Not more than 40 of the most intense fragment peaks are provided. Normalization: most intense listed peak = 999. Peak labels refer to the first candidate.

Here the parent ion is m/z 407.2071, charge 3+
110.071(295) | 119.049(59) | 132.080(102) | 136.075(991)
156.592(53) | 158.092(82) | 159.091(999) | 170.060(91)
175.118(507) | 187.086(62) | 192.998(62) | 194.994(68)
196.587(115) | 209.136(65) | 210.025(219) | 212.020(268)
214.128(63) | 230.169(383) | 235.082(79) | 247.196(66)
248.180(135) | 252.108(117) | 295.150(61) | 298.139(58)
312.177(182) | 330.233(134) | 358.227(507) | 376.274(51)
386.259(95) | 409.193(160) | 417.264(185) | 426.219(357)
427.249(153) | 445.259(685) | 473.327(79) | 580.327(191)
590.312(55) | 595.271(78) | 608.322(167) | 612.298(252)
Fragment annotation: y1 at 175.118; y2 at 312.177; y2++ at 156.592; y3 at 426.219; y4 at 612.298; b1 at 358.227; b2 at 445.259; b3 at 608.322; y1-NH3 at 158.092; y2-NH3 at 295.150; y3-NH3 at 409.193; y4-NH3 at 595.271; y4-NH3++ at 298.139; b2-H2O at 427.249; b3-H2O at 590.312; a1 at 330.233; a2 at 417.264; a3 at 580.327; int NH at 252.108; immonium H at 110.071; immonium Y at 136.075; immonium W at 159.091; tag ion at 230.169
Peptide call: (+229.16)-QSYWNHR (confident)
Modified residues: a TMT 6/10/11-plex tag on the N-terminus | Chemical formula: C52[13C]4H79N16[15N]O14 | Theoretical neutral mass: 1218.6097 Da | Precursor error: -8.4 ppm | Matched intensity: 80% | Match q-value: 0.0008 | Species: Mus musculus | Measured neutral mass: 1218.599 Da | Stretches of unproven order: none

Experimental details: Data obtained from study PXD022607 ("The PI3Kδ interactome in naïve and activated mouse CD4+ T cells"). Source species: Mus musculus. The proteins had been digested by trypsin. Note that the data were acquired on Q Exactive Plus with HCD fragmentation.